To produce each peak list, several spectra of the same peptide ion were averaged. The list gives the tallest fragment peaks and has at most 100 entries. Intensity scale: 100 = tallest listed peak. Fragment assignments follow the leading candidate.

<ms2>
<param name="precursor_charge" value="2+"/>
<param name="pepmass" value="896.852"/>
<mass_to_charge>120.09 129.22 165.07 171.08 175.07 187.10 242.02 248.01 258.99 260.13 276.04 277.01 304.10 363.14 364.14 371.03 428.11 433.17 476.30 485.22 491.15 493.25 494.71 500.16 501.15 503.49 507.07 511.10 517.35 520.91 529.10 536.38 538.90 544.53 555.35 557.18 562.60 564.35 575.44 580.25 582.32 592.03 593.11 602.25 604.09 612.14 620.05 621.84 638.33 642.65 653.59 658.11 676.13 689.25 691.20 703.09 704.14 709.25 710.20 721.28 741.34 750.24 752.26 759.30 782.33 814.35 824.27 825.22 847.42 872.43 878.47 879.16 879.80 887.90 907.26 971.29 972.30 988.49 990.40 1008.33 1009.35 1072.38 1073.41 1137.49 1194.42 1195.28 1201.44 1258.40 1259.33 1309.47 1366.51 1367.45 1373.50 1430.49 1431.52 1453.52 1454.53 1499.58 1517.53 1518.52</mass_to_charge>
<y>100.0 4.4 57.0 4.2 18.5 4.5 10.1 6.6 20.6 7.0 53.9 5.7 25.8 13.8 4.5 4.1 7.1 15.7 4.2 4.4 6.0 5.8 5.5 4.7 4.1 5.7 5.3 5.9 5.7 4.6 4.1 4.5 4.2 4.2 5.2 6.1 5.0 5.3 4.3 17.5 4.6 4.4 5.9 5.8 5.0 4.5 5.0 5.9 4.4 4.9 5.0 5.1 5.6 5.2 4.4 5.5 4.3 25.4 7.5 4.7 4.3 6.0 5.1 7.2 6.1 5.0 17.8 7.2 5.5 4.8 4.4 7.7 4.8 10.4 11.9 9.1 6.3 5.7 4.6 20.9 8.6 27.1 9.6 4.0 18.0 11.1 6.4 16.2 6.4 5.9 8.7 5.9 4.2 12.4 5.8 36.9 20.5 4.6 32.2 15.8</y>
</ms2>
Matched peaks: 175.07 y1; 304.10 y2; 433.17 y3; 580.25 y4; 709.25 y5; 824.27 y6; 971.29 y7; 1072.38 y8; 1201.44 y9; 1258.40 y10; 1373.50 y11; 1430.49 y12; 1517.53 y13; 759.30 y13²⁺; 276.04 b2; 363.14 b3; 721.28 b7; 691.20 y5-H2O; 1499.58 y13-H2O; 258.99 b2-NH3; 248.01 a2; 887.90 parent-H2O²⁺; 364.14 b3 13C; 710.20 y5 13C; 825.22 y6 13C; 972.30 y7 13C; 1073.41 y8 13C; 1259.33 y10 13C; 1431.52 y12 13C; 1518.52 y13 13C
Candidate peptides:
1. FQSGDGETM(ox)DEFEER (prob. 0.99)
Mods: oxidation on M9
Monoisotopic mass: 1791.6894 Da
Matched intensity: 41%
Order not fixed by the main ion series: F1-Q2

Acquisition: Organism: Zea mays. Which fragmentation method? HCD. Low-resolution MS/MS; allow 0.5 m/z on fragment masses.